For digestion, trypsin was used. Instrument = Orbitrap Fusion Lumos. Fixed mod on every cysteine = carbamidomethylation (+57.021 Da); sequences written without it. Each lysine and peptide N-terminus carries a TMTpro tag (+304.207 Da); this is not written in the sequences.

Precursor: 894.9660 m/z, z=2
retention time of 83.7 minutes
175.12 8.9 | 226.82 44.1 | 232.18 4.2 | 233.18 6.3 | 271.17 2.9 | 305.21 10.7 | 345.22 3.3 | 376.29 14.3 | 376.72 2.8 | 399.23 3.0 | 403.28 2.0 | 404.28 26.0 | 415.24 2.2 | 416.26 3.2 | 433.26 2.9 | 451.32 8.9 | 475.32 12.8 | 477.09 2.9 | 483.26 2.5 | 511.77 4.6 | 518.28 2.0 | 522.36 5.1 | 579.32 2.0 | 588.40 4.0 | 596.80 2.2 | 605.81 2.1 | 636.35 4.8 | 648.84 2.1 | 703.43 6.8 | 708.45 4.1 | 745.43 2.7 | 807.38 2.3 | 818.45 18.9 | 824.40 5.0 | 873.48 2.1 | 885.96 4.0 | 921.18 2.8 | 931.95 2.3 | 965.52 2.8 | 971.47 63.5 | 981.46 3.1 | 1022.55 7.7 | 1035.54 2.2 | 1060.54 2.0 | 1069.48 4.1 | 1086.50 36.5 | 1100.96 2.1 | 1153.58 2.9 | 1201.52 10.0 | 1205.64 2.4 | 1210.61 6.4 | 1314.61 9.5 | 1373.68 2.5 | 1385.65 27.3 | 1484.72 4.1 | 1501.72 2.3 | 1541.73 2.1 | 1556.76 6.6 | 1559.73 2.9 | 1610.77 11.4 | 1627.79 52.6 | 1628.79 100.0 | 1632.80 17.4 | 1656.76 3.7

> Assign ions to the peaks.
175.12  y_1 +R
345.22  y_3 +GL
416.26  y_4 +A
579.32  y_5 +Y
636.35  y_6 +G
824.40  y_8 +GM
971.47  y_9 +F
1086.50  y_10 +D
1201.52  y_11 +D
1314.61  y_12 +L
1385.65  y_13 +A
404.28  b_1 +V
475.32  b_2 +A
588.40  b_3 +L
703.43  b_4 +D
818.45  b_5 +D
965.52  b_6 +F
1022.55  b_7 +G
1153.58  b_8 +M
1210.61  b_9 +G
1373.68  b_10 +Y
1501.72  b_12 +AG
271.17  y_2-NH3
399.23  y_4-NH3
807.38  y_8-NH3
1069.48  y_10-NH3
376.29  a_1
885.96  precursor-H2O++
305.21  whole tag

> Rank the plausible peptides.
VALDDFGMGYAGLR
Estimated probability: 0.99

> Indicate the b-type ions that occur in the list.
b1, b2, b3, b4, b5, b6, b7, b8, b9, b10 and b12.

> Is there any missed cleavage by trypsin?
Zero.

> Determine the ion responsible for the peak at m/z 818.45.
That peak, m/z 818.45, is b_5: the first 5 residues (VALDD), charge 1+.

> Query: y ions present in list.
y1, y3, y4, y5, y6, y8, y9, y10, y11, y12 and y13.